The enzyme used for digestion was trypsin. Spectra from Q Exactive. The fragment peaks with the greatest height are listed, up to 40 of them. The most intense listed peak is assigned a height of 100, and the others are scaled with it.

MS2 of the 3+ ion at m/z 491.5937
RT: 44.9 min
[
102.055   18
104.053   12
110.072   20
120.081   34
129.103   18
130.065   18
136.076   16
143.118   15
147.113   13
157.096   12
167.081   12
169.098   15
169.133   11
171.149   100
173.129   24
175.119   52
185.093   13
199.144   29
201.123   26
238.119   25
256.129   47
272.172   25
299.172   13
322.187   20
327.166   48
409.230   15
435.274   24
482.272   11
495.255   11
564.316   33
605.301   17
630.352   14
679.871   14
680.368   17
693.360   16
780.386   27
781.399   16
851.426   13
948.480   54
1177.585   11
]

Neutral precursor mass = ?
Using (m/z − 1.00728) × 3, the mass is 1471.759 Da.

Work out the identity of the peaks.
mz,ion
102.055,imm E
120.081,imm F
157.096,int PS-CO
167.081,int PS-H2O
169.098,int AP
171.149,a2
175.119,y1
185.093,int PS
199.144,b2
238.119,int PSA-H2O
256.129,int PSA
322.187,y2
327.166,int PSAA
435.274,y3
495.255,int PSAAPA
564.316,y4
693.360,y5
780.386,y6
851.426,y7
948.480,y8
1177.585,y11

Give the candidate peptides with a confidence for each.
VVPSAAPASEELFR
Probability correct: 99%
Alternative assignments: none

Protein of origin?
Glutamate-1-semialdehyde 2,1-aminomutase (hemL, Q0RS03), residues 4 to 17.

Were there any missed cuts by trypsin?
Missed cleavages: none.